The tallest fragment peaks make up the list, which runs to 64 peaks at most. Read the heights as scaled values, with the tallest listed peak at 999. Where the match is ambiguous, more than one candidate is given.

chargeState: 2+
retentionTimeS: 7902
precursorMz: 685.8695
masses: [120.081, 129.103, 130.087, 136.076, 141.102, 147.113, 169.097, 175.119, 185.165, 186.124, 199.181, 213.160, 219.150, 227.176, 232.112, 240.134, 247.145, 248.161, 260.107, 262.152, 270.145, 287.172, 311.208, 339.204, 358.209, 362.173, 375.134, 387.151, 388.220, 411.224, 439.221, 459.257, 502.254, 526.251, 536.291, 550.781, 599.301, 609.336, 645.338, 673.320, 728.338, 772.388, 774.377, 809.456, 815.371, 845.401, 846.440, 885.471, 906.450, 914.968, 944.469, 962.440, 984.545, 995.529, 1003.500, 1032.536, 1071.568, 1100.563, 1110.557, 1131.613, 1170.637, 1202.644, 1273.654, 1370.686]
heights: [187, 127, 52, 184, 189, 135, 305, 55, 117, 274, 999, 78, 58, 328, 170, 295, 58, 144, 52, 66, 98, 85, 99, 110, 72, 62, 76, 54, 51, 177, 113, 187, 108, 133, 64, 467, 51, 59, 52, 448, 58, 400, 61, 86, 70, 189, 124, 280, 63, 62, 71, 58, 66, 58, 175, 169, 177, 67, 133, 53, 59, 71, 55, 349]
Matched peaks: y1 +K 147.113; y8 1032.536; y9 +V 1131.613; y10 +A 1202.644; b2 +PA 169.097; b3 +A 240.134; b4 +V 339.204; y1-H2O 129.103; y1-NH3 130.087; a2 141.102; a4 311.208
Assignment: PAAVWTIEELNK (0.99)
Chemical formula: C63H99N15O19
Bonds covered: 4 of 11
Protein match: Nondiscriminating glutamyl-tRNA synthetase EARS2, mitochondrial (EARS2, Q5ZJ66)

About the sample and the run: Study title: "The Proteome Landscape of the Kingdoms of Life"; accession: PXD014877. Conditions of this sample: organism: Gallus gallus; fraction: high-pH fraction 7. Proteins were proteolysed with trypsin. Tandem mass spectra were obtained on Q Exactive by means of HCD fragmentation.